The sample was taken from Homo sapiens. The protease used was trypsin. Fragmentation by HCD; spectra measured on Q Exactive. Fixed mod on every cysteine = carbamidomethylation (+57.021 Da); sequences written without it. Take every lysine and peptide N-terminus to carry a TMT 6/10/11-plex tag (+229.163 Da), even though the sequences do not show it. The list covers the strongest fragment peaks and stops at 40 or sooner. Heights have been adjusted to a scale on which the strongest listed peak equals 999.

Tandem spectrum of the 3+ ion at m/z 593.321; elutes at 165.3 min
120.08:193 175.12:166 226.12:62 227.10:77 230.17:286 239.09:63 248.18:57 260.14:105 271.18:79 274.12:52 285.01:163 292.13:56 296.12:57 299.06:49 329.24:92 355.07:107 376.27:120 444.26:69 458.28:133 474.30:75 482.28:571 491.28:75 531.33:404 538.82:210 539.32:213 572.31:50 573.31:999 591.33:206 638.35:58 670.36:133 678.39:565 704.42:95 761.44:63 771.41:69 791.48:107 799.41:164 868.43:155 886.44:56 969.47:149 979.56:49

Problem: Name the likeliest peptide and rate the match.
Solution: VEDPESTLFGSVIR
Confidence in the match: 0.99

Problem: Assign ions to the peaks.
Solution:
ion	m/z
immonium F	120.08
y1	175.12
internal PE	227.10
tag ion	230.17
y2-NH3	271.18
internal FGS-H2O	274.12
internal FGS	292.13
b1	329.24
b2	458.28
y4	474.30
y5	531.33
b3	573.31
b4	670.36
y6	678.39
a5	771.41
y7	791.48
b5	799.41
b6-H2O	868.43
b6	886.44
b7-H2O	969.47
y9	979.56

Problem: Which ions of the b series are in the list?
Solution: b1, b2, b3, b4, b5 and b6.

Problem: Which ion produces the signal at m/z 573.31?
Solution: m/z 573.31 is labelled b3, which refers to the first 3 residues (VED), charge 1+.

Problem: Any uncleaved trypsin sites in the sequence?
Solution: No site was missed.

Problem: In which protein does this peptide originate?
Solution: Complement C1s subcomponent (C1S, P09871), residues 370 to 383.